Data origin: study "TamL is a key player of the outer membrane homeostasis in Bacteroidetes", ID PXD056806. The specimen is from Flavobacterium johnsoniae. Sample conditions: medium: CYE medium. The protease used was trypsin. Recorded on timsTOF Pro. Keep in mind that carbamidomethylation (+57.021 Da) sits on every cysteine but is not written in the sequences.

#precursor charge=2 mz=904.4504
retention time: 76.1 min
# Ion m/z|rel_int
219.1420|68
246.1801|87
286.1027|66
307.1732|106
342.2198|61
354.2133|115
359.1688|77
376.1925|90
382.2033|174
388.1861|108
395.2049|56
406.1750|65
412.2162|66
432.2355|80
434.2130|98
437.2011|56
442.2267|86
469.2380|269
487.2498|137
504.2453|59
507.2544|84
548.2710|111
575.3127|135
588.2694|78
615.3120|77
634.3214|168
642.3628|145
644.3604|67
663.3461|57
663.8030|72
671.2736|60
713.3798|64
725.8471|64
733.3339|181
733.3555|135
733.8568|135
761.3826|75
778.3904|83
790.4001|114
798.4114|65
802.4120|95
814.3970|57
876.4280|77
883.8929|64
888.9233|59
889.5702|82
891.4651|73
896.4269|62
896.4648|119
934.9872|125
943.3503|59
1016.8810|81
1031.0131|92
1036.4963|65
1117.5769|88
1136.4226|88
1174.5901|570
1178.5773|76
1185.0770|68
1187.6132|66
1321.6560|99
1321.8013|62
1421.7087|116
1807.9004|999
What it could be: {"ASSAAVFGQIDWAITDR": 0.90}
Mods: none; Formula: C80H122N22O26; Precursor error: -2.1 ppm; Explained intensity: 38%; Backbone bonds with an ion: 7 of 16; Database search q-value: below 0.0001; Protein: Iron complex outermembrane recepter protein (SAMN05444388_113106, A0A1M5UDH3); Observed mass: 1806.886 Da; Order not shown by the fragments: A1-A5, Q9-I10, A13-R17
Identified fragments: 575.3127 [y5]; 761.3826 [y6]; 876.4280 [y7]; 1117.5769 [y9]; 1174.5901 [y10]; 1321.6560 [y11]; 388.1861 [b5]; 487.2498 [b6]; 634.3214 [b7]; 469.2380 [b6-H2O]; 1807.9004 [p]